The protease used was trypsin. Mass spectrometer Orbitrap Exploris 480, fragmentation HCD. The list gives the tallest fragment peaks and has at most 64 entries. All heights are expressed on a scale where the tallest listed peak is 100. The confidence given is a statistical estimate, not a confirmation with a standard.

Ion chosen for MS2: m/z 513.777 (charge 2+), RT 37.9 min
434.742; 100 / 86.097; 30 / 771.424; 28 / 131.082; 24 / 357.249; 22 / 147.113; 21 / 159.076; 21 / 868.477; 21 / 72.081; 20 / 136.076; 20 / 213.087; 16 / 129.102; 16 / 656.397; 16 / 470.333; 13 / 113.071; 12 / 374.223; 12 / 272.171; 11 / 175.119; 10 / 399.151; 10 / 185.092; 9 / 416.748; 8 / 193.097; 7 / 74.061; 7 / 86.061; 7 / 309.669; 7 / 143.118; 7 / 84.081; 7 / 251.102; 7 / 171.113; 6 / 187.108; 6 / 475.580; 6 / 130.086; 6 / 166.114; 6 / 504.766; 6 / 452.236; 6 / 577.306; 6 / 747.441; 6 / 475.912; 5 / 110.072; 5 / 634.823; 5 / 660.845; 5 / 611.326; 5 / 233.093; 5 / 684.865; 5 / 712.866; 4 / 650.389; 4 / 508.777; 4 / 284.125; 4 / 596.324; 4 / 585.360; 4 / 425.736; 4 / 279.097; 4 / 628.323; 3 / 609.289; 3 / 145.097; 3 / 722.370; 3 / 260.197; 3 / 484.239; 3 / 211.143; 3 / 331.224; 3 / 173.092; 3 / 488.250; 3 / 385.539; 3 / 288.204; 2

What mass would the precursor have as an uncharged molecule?
1025.539 Da, i.e. (m/z − 1.00728) × 2.

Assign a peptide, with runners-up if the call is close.
GTPDADLPLK (very strong, 99%)

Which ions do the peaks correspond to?
147.113: y1, 260.197: y2, 357.249: y3, 470.333: y4, 585.360: y5, 656.397: y6, 771.424: y7, 868.477: y8, 434.742: y8²⁺, 159.076: b2, 129.102: y1-H2O, 130.086: y1-NH3, 425.736: y8-H2O²⁺, 131.082: a2, 504.766: prec-H2O²⁺, 185.092: int. PD-CO, 211.143: int. LP, 213.087: int. PD, 284.125: int. PDA, 399.151: int. PDAD, 609.289: int. PDADLP, 74.061: immonium T, 84.081: immonium K-NH3, 86.097: immonium L/I

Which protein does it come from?
Ornithine carbamoyltransferase (argF, A1B3N7), residues 35 to 44.

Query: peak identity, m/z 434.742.
The ion y8²⁺ accounts for m/z 434.742: the last 8 residues (PDADLPLK), charge 2+.